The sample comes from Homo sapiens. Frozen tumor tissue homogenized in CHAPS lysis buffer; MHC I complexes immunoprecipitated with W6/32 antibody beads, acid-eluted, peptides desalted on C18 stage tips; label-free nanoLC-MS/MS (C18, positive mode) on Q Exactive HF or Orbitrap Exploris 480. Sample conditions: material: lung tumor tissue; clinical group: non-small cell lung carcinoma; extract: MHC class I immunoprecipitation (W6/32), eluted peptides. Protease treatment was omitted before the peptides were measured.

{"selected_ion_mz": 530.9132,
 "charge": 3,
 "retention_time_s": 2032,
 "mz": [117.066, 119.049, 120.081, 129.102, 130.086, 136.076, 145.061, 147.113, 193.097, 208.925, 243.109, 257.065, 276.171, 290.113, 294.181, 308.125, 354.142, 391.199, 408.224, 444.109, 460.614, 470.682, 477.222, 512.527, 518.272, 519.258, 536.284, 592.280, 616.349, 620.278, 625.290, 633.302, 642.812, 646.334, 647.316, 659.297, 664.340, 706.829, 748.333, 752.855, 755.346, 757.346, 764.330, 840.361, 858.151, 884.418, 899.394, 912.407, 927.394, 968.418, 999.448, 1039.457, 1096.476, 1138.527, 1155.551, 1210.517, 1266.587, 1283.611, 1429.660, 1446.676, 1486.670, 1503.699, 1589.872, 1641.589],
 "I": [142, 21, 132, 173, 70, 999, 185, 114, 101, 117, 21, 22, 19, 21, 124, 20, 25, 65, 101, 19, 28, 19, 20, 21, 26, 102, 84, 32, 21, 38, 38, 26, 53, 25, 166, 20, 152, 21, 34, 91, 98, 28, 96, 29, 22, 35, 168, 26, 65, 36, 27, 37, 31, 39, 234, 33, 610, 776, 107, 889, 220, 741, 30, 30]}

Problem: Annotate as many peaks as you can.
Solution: y1 +K 147.113, y2 +F 294.181, y3 +N 408.224, y4 +Q 536.284, y5 +Q 664.340, y7 +GY 884.418, y8 +D 999.448, y9 +R 1155.551, y10 +Q 1283.611, y11 +Y 1446.676, y12 +G 1503.699, b2 +SG 145.061, b3 +Y 308.125, b5 +QR 592.280, b7 +DG 764.330, b8 +Y 927.394, y1-H2O 129.102, y1-NH3 130.086, y2-H2O 276.171, y3-NH3 391.199, y4-H2O 518.272, y4-NH3 519.258, y5-NH3 647.316, y9-NH3 1138.527, y10-NH3 1266.587, y10-H2O++ 633.302, y11-NH3 1429.660, y12-NH3 1486.670, b3-H2O 290.113, a2 117.066, a8 899.394, QN internal 243.109, Imm-F 120.081, Imm-Y 136.076

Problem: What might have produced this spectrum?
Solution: SGYQRDGYQQNFK (prob. 99%)

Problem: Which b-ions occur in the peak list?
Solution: b2, b3, b5, b7 and b8.

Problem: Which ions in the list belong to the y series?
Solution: y1, y2, y3, y4, y5, y7, y8, y9, y10, y11 and y12.